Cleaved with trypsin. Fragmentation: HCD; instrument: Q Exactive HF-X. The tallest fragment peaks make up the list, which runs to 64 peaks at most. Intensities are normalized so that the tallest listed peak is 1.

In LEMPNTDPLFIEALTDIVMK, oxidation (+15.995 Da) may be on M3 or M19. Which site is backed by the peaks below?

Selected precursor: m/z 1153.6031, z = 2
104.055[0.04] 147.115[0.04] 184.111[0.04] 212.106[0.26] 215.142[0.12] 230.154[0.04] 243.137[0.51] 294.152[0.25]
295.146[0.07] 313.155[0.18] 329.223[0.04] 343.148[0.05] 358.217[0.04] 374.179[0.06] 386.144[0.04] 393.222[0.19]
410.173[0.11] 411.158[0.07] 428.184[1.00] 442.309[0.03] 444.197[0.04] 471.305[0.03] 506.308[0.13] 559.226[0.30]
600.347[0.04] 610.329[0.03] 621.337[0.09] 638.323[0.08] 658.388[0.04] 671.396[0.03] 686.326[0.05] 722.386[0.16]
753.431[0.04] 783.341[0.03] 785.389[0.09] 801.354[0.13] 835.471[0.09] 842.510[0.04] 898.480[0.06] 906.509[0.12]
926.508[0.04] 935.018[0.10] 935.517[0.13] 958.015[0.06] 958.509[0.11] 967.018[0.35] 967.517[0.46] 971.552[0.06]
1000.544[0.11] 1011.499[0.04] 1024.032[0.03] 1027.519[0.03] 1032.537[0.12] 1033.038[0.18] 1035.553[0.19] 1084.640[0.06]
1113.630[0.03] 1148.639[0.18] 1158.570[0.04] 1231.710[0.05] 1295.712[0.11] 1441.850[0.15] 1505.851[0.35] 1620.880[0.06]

The signal assigned to y2 at 294.152, y17²⁺ at 967.018 and y13 at 1505.851 is compatible with M19 and not with M3. The position is M19, as in LEMPNTDPLFIEALTDIVM(ox)K.

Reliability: high
Assignments:
m/z 104.055: Imm-M
m/z 147.115: y1
m/z 184.111: int. PN-CO
m/z 212.106: int. PN
m/z 215.142: a2
m/z 230.154: y2-CH4SO
m/z 243.137: b2
m/z 294.152: y2
m/z 295.146: int. PNT-H2O
m/z 313.155: int. PNT
m/z 329.223: y3-CH4SO
m/z 343.148: int. MPN
m/z 358.217: int. PLF
m/z 374.179: b3
m/z 393.222: y3
m/z 428.184: int. PNTD
m/z 442.309: y4-CH4SO
m/z 444.197: int. MPNT
m/z 471.305: int. PLFI
m/z 506.308: y4
m/z 600.347: int. PLFIE
m/z 621.337: y5
m/z 638.323: int. PNTDPL
m/z 658.388: y6-CH4SO
m/z 686.326: b6
m/z 722.386: y6
m/z 753.431: y13²⁺
m/z 783.341: b7-H2O
m/z 801.354: b7
m/z 835.471: y7
m/z 842.510: y8-CH4SO
m/z 906.509: y8
m/z 935.018: y17-CH4SO²⁺
m/z 935.517: y17-CH4SO²⁺ M+1
m/z 958.015: y17-H2O²⁺
m/z 958.509: y17-NH3²⁺
m/z 967.018: y17²⁺
m/z 967.517: y17²⁺ M+1
m/z 971.552: y9-CH4SO
m/z 1000.544: y18-CH4SO²⁺
m/z 1011.499: b9
m/z 1024.032: y18-NH3²⁺
m/z 1032.537: y18²⁺
m/z 1033.038: y18²⁺ M+1
m/z 1035.553: y9
m/z 1084.640: y10-CH4SO
m/z 1148.639: y10
m/z 1158.570: b10
m/z 1231.710: y11-CH4SO
m/z 1295.712: y11
m/z 1441.850: y13-CH4SO
m/z 1505.851: y13
m/z 1620.880: y14